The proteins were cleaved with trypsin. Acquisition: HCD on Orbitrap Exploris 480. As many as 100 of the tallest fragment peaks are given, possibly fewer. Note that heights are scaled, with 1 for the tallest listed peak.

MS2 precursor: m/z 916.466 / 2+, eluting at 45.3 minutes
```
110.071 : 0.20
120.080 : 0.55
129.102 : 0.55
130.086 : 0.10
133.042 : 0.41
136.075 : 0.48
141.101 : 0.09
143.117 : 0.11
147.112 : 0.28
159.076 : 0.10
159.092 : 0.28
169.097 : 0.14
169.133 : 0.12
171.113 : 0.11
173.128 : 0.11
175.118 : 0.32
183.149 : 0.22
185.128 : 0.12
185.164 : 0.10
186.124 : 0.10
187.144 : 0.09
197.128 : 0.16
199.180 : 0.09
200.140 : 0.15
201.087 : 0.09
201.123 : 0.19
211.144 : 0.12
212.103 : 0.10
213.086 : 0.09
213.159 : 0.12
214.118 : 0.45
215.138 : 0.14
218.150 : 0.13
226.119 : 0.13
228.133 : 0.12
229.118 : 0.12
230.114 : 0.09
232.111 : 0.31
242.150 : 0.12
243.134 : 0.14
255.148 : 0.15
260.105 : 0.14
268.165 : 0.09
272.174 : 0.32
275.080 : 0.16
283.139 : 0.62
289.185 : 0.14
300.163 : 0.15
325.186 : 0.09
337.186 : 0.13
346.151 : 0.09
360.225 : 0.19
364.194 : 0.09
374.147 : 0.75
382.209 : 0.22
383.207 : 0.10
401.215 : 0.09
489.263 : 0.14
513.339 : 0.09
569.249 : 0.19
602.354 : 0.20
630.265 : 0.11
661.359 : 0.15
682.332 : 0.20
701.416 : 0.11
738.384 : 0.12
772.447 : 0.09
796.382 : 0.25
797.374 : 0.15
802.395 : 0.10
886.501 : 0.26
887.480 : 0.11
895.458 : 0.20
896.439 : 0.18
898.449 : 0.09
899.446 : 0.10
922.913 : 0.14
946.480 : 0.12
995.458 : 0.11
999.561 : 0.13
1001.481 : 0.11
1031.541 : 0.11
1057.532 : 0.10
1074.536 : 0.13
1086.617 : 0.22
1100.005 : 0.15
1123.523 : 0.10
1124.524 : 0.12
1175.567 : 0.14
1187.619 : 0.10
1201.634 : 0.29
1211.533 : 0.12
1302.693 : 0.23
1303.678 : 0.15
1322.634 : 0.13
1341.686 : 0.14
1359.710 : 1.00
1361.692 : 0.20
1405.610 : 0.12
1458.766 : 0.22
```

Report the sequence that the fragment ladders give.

The 2+ precursor ion, m/z 916.466, has neutral mass 1830.917 Da.

The y-ion series, read from the C-terminus, with a start of 19.018 (water plus a proton):
y1 147.112: +128.094 = K
y2 218.150: +71.038 = A
y3 289.185: +71.035 = A
y4 360.225: +71.040 = A
y5 489.263: +129.038 = E
y6 602.354: +113.091 = L/I
y7 701.416: +99.062 = V
y8 772.447: +71.031 = A
y9 886.501: +114.054 = N
y11 1086.617: +200.116 = a gap that may be L/I + S, or T + V (this step gives no order)
y12 1201.634: +115.017 = D
y13 1302.693: +101.059 = T
y14 1359.710: +57.017 = G
y15 1458.766: +99.056 = V
Final y -> MH+: 373.16 = residues left unassigned

b ions in order from the N-terminus, measured from a proton (1.007):
b2 214.118: +213.111 = a gap that may be G + R, or N + V (this step gives no order)
b3 374.147: +160.029 = C(+57.02)

Combined: [213.111]C(cam)VGTD[200.116]NAVLEAAAK. These steps give only the mass of each gap. L stands for leucine or isoleucine, which have the same mass.

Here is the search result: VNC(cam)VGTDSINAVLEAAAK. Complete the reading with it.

213.111: VN, 213.111 by calculation
200.116: SI, 200.116 by calculation
Whole peptide: calculated 1830.915 Da, measured 1830.917.

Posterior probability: 99%
Fragment annotation: {"147.11": "y1", "218.15": "y2", "289.19": "y3", "360.23": "y4", "489.26": "y5", "602.35": "y6", "701.42": "y7", "772.45": "y8", "886.50": "y9", "1086.62": "y11", "1201.63": "y12", "1302.69": "y13", "1359.71": "y14", "1458.77": "y15", "214.12": "b2", "374.15": "b3", "129.10": "y1-H2O", "130.09": "y1-NH3", "200.14": "y2-H2O", "201.12": "y2-NH3", "1341.69": "y14-H2O", "186.12": "a2", "346.15": "a3", "133.04": "immonium C(cam)"}